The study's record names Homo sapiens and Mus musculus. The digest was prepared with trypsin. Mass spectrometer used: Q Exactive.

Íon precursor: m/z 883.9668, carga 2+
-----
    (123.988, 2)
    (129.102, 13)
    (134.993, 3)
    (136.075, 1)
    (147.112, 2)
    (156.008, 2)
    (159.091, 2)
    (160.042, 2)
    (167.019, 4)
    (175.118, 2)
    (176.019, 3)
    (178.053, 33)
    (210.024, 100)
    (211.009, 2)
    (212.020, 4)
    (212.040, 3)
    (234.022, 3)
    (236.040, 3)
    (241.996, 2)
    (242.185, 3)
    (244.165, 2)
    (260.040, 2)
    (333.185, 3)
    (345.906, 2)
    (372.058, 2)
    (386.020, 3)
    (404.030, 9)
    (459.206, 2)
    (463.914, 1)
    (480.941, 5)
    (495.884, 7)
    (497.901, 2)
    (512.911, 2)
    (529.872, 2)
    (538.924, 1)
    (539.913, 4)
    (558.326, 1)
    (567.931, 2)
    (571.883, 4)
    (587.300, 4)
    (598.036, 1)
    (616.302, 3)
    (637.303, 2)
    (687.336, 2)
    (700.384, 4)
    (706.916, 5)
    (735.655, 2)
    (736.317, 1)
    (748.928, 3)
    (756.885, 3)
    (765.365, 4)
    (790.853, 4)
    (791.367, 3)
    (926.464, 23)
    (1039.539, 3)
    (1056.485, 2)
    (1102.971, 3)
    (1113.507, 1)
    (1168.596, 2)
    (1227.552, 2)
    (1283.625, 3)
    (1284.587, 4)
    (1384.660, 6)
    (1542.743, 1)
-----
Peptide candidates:
1. [+42.0106]-VIKTDELPAAAPADSAR: 99%
Modified residues: acetylation on the N-terminus
Backbone bonds with an ion: 10 of 16
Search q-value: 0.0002
Species: Mus musculus
Explained peaks: y1 at 175.118; y3 at 333.185; y6 at 616.302; y7 at 687.336; y15^2 at 756.885; y10 at 926.464; y11 at 1039.539; y12 at 1168.596; y13 at 1283.625; y14 at 1384.660